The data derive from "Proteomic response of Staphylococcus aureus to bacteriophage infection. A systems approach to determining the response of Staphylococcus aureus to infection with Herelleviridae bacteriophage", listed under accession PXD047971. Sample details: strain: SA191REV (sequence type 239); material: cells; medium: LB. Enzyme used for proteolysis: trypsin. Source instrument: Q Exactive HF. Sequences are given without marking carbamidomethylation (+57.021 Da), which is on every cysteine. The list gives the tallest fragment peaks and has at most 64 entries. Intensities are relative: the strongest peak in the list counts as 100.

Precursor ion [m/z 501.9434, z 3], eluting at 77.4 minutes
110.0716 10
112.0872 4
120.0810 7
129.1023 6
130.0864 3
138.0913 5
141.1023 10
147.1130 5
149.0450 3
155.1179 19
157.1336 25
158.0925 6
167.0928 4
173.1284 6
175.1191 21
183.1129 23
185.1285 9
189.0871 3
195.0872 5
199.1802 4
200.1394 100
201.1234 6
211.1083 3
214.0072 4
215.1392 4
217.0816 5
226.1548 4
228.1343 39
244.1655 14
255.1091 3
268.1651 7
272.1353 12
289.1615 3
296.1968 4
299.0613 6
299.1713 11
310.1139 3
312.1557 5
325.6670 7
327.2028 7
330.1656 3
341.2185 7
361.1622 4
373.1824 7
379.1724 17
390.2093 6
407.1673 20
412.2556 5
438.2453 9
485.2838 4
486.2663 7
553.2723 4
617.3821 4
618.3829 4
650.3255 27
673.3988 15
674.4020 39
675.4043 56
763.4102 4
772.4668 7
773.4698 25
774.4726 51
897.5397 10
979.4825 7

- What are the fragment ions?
  147.1130 -> y1, 244.1655 -> y2, 438.2453 -> y4, 553.2723 -> y5, 650.3255 -> y6, 325.6670 -> y6(2+), 763.4102 -> y7, 979.4825 -> y9, 185.1285 -> b2, 299.1713 -> b3, 412.2556 -> b4, 129.1023 -> y1-H2O, 130.0864 -> y1-NH3, 226.1548 -> y2-H2O, 157.1336 -> a2, 110.0716 -> imm H

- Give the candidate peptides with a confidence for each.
  1. ALNLISELPDGHPK, probability 99%